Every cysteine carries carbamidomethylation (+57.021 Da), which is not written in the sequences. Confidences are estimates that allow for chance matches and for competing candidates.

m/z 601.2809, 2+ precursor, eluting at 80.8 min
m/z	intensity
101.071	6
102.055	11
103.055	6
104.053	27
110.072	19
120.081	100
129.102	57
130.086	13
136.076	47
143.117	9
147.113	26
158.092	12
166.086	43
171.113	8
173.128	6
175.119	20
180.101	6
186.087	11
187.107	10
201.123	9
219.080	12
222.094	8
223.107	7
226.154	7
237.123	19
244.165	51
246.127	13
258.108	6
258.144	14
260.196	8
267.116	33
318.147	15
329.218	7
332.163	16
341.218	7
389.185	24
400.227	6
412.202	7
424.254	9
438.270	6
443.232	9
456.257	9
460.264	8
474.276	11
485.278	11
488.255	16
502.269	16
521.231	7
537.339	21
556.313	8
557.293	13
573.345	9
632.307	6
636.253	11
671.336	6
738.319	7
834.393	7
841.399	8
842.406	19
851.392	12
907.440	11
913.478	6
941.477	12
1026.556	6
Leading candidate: MYKEEGLNAF
Confidence: more likely than not
Neutral mass: 1200.547 Da
Fragment matches: 102.055 = Imm-E, 104.053 = Imm-M, 120.081 = Imm-F, 136.076 = Imm-Y, 166.086 = y1, 237.123 = y2, 267.116 = a2, 632.307 = y6-H2O, 738.319 = b6, 851.392 = b7, 907.440 = y8

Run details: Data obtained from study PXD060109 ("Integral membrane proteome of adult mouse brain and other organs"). The sample comes from Mus musculus. Sample details: genotype: wild type; material: heart; extract: integral membrane fraction (carbonate-extracted); time: adult. Proteolytic enzyme: trypsin.